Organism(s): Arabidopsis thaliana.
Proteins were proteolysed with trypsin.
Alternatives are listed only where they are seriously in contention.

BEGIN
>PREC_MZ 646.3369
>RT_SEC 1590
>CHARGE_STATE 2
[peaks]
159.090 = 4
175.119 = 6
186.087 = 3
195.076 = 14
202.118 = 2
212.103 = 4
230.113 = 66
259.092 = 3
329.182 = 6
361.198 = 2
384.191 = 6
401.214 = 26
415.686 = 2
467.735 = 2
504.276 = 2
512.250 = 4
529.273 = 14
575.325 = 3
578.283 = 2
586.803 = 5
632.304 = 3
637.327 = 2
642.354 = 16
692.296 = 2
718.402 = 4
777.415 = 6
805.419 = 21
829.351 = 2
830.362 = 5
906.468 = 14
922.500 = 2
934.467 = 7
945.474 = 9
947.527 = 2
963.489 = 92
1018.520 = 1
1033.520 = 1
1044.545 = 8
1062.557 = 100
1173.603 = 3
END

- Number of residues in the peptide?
  Its length is 11 residues.

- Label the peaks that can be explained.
  m/z 175.12: y1
m/z 202.12: a2
m/z 212.10: b2-H2O
m/z 230.11: b2
m/z 329.18: b3
m/z 384.19: y3-NH3
m/z 401.21: y3
m/z 512.25: y4-NH3
m/z 529.27: y4
m/z 586.80: y10-H2O 2+
m/z 632.30: b6-H2O
m/z 637.33: precursor-H2O 2+
m/z 642.35: y5
m/z 805.42: y6
m/z 906.47: y7
m/z 945.47: y8-H2O
m/z 963.49: y8
m/z 1044.55: y9-H2O
m/z 1062.56: y9

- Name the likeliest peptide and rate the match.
  #1 TQVGTYLQPER | very strong, 99%

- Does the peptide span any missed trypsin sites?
  No missed cleavages.

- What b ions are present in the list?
  b2 and b3.

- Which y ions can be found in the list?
  y1, y3, y4, y5, y6, y7, y8 and y9.